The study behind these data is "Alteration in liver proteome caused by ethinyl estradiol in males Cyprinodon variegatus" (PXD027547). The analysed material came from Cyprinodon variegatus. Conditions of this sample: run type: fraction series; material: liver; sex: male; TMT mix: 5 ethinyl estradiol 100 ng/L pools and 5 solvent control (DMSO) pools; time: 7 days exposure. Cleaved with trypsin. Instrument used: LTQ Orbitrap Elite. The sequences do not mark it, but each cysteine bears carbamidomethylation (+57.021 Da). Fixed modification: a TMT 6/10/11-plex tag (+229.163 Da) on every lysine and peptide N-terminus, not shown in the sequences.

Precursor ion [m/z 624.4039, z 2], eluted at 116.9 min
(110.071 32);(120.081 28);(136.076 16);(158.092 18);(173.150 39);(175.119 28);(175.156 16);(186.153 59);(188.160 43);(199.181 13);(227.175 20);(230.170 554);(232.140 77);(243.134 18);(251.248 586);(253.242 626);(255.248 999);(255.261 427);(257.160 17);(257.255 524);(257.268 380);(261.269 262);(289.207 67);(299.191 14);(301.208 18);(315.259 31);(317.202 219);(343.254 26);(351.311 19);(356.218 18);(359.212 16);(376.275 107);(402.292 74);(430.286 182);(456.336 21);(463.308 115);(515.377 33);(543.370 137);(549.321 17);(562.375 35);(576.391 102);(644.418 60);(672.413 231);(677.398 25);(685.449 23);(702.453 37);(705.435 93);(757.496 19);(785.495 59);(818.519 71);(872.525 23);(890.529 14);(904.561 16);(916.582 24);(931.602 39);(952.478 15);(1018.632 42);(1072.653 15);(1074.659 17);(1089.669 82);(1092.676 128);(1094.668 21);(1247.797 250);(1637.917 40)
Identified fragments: [(376.275, "y1 +K"), (463.308, "y2 +S"), (576.391, "y3 +L"), (705.435, "y4 +E"), (818.519, "y5 +L"), (931.602, "y6 +L"), (317.202, "b1 +S"), (430.286, "b2 +L"), (543.370, "b3 +L"), (672.413, "b4 +E"), (785.495, "b5 +L"), (872.525, "b6 +S"), (289.207, "a1"), (402.292, "a2"), (515.377, "a3"), (644.418, "a4"), (1247.797, "precursor"), (356.218, "int LLE"), (230.170, "whole tag")]
Peptide: SLLELSK
Match confidence: confident
PTMs: only the fixed ones | Elemental formula: C51[13C]8H104N10[15N]2O16 | Mass error: +2.4 ppm | Bonds covered: 6 of 6 | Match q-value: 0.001 | Order not fixed by the main ion series: none